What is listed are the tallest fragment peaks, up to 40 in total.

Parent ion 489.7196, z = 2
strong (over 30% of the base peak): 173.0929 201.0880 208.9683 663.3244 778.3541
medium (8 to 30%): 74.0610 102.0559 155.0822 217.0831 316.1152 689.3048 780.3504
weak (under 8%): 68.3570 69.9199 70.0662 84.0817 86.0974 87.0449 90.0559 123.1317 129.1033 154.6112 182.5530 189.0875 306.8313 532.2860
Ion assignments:
  90.0559 y1+
  532.2860 y5+
  663.3244 y6+
  778.3541 y7+
  201.0880 b2+
  316.1152 b3+
  173.0929 a2+
  74.0610 imm(T)
  102.0559 imm(E)
Possible sequences:
- AEDMNRATA	near certain
Monoisotopic mass: 977.4236 Da
Precursor mass error: +1.0 ppm
Intensity explained: 68%
Cleavages seen: 4 of 8
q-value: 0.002
Precursor neutral mass: 977.425 Da
Residues the ladder does not order: A1-E2, N5-T8

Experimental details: Source species: Homo sapiens. Survey of the MHC class I immunopeptidome of primary high-grade serous ovarian cancer tumors to find tumor-specific antigens, including those from non-exonic and aberrantly expressed sequences. Each tumor was analysed separately, with some tumors injected twice; there are no treatment or control groups. Sample details: material: ovarian tumor tissue; clinical group: high-grade serous ovarian carcinoma; extract: MHC class I immunoprecipitated peptides (W6/32). Which protease was used? None; the peptides were measured undigested. Instrument for these spectra: Q Exactive HF.